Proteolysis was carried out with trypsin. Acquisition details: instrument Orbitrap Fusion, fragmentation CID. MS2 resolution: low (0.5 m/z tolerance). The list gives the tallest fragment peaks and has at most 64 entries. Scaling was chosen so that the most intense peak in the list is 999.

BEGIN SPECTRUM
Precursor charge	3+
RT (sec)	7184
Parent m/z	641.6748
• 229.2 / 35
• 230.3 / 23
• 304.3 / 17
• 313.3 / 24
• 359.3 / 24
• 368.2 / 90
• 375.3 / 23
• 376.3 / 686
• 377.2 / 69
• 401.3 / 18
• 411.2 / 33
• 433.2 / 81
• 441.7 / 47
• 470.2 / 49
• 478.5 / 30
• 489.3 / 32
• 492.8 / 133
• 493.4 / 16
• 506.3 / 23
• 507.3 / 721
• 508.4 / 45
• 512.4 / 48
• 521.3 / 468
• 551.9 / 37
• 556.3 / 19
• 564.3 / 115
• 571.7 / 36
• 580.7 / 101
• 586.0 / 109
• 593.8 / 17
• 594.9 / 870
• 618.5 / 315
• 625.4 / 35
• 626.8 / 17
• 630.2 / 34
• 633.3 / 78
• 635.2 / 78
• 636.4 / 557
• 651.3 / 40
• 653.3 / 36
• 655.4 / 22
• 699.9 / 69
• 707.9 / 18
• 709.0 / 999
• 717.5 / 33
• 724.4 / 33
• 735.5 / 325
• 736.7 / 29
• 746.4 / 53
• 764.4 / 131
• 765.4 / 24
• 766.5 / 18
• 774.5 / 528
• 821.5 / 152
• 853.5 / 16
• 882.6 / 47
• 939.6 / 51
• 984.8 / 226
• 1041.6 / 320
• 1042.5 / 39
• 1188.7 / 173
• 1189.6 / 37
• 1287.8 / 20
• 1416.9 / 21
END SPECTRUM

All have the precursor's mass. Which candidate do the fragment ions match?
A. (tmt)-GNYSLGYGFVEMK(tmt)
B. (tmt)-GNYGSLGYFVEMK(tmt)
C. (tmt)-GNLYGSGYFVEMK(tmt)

Select A ((tmt)-GNYSLGYGFVEMK(tmt)).

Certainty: 99%
Explained peaks: 709.0 is b11²⁺ | 594.9 is b9²⁺ | 507.3 is y2 | 376.3 is y1 | 636.4 is y3 | 774.5 is b12²⁺ | 521.3 is b8²⁺ | 735.5 is y4 | 1041.6 is b8 | 1188.7 is b9 | 821.5 is b6 | 492.8 is b7²⁺ | 764.4 is b5 | 564.3 is b3 | 586.0 is b9-H2O²⁺ | 580.7 is y8²⁺ | 368.2 is y4²⁺ | 633.3 is b4-H2O | 699.9 is b11-H2O²⁺ | 377.2 is y1 iso1 | 746.4 is b5-H2O | 939.6 is y6 | 512.4 is b8-H2O²⁺ | 882.6 is y5 | 441.7 is y5²⁺ | 508.4 is y2 iso1 | 651.3 is b4 | 1042.5 is b8 iso1 | 551.9 is y7²⁺ | 1189.6 is b9 iso1 | 411.2 is b6²⁺ | 717.5 is y4-H2O | 489.3 is y2-H2O | 359.3 is y1-NH3 | 1416.9 is b11 | 1287.8 is b10 | 401.3 is b2